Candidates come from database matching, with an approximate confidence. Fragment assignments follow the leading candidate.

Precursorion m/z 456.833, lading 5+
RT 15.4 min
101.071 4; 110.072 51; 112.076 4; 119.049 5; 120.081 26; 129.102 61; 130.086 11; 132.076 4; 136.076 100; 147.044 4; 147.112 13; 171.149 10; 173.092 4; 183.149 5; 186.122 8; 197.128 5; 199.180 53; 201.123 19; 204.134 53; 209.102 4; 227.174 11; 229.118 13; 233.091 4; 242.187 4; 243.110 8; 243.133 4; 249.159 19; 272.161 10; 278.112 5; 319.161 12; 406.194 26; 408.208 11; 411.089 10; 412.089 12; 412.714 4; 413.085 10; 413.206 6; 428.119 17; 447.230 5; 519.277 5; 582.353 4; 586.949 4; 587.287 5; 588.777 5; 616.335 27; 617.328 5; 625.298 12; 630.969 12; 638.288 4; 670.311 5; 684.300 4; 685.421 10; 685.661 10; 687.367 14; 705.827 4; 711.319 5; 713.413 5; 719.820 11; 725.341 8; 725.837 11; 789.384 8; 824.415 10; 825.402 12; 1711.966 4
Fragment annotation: 147.112 -> y1 +K; 204.134 -> y2 +G; 319.161 -> y3 +D; 406.194 -> y4 +S; 519.277 -> y5 +L; 616.335 -> y6 +P; 687.367 -> y7 +A; 824.415 -> y8 +H; 412.714 -> y8 2+; 625.298 -> y12 2+; 725.341 -> y14 2+ +AE; 789.384 -> y15 2+ +K; 630.969 -> y18 3+ +NQA; 227.174 -> b2 +LL; 129.102 -> y1-H2O; 130.086 -> y1-NH3; 186.122 -> y2-H2O; 199.180 -> a2; 201.123 -> LS internal; 209.102 -> HA internal; 243.110 -> NQ internal; 278.112 -> YN internal; 101.071 -> imm Q; 110.072 -> imm H; 136.076 -> imm Y; 725.837 -> y14 2+ isotope
Leading candidate: LLYNQAKAESNSHHAPLSDGK [high]
Mods: none
Molecular formula: C98H154N30O33
Backbone bonds with an ion: 13 of 20
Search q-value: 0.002
From protein: Ribonuclease mitogillin (AFUB_050860, B0Y2B4)
Residues: 49-69
Neutral mass: 2279.129 Da

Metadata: Protease for the digest: trypsin. Data acquired on Q Exactive.